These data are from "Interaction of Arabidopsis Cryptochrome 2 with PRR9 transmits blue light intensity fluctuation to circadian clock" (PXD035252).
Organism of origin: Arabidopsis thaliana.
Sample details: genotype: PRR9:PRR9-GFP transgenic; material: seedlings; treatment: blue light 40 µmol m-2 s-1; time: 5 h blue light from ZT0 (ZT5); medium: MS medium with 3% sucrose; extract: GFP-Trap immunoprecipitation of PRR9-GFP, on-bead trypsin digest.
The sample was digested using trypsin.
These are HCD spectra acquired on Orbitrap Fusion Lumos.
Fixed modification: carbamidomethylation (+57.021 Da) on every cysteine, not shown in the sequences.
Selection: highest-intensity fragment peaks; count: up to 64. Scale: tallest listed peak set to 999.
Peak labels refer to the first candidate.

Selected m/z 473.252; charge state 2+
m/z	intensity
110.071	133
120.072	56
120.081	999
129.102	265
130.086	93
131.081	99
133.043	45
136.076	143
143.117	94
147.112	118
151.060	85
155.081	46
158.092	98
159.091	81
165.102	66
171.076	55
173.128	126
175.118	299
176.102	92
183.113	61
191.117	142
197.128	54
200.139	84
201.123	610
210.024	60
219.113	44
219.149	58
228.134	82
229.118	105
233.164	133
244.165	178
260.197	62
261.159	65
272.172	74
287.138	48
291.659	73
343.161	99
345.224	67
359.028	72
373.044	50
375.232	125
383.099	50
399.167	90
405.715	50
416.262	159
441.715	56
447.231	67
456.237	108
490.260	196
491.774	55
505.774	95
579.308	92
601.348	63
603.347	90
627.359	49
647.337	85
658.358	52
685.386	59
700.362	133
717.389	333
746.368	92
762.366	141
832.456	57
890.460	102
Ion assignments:
- y1+, 175.12
- y3+, 375.23
- y4+, 490.26
- y5+, 603.35
- y6+, 717.39
- b2+, 229.12
- b3+, 343.16
- y1-NH3+, 158.09
- y6-NH3+, 700.36
- a2+, 201.12
Potential peptides:
1) DLNLDVTR (prob. 0.99)
Modifications: none; Calculated mass: 944.4927 Da; Share of listed intensity explained: 27%; Bond coverage: 5 of 7; Precursor neutral mass: 944.489 Da